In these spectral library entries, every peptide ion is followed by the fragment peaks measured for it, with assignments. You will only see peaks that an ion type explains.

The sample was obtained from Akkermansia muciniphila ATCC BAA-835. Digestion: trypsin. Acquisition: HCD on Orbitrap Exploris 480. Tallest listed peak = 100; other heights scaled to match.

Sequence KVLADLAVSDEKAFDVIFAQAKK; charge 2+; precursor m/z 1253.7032
129.102 42 y1-H2O
200.140 10 int(KA)
275.208 14 y2
346.244 21 y3
412.292 14 b4
474.304 22 y4
527.322 43 b5
545.341 25 y5
640.403 34 b6
692.409 40 y6
711.442 52 b7
782.511 11 a8
805.503 21 y7
810.509 91 b8
897.538 15 b9
904.564 34 y8
990.541 13 y18++
1012.572 35 b10
1019.584 12 y9
1039.545 18 y19-NH3++
1083.593 10 y20++
1116.618 16 b21++
1140.118 21 y21++
1140.619 41 y21++ 13C
1166.655 18 y10
1180.658 23 b22++
1189.653 17 y22++
1190.156 40 y22++ 13C
1237.699 32 y11
1244.707 35 p-H2O++
1245.186 100 p-NH3++
1269.708 10 b12
1270.714 15 b12 13C
1340.742 10 b13
1365.806 13 y12
1366.798 15 y12 13C
1494.834 26 y13
1602.859 14 b15
1609.856 14 y14
1696.907 39 y15
1795.968 19 y16
1867.033 11 y17
Conf.: 0.99